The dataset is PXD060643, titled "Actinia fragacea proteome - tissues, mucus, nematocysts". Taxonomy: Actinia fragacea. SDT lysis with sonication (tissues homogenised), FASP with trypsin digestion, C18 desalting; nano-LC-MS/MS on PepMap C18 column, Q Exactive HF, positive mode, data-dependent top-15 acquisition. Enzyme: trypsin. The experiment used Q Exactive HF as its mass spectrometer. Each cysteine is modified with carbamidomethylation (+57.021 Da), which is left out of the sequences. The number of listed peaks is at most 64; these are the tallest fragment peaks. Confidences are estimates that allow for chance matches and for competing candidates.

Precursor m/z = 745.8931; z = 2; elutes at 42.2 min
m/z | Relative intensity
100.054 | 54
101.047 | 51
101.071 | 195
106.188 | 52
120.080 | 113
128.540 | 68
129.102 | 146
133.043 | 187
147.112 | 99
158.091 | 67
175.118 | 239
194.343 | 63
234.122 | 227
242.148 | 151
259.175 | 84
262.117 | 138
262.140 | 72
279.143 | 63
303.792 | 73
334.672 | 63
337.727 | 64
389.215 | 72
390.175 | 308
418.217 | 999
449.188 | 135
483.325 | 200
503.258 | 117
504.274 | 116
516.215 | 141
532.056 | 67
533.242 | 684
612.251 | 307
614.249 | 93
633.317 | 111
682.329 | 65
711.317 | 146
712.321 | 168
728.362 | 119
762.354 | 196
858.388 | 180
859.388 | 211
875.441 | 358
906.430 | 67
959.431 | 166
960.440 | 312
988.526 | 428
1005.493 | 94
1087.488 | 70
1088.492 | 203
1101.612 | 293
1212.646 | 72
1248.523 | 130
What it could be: {"NFQLLIEEGGKDK": "confident"}
Mods: none
Precursor error: -4.0 ppm
Matched intensity: 34%
Bond coverage: 9 of 12
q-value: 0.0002
Precursor neutral mass: 1489.772 Da
Peak identities: imm. Q 101.071, imm. F 120.080, y1-H2O+ 129.102, y1+ 147.112, a2+ 234.122, b2+ 262.117, y2+ 262.140, internal FQL 389.215, b3+ 390.175, b4+ 503.258, y5+ 504.274, y6+ 633.317, y7+ 762.354, y8+ 875.441, y9+ 988.526, y10+ 1101.612, y11-NH3+ 1212.646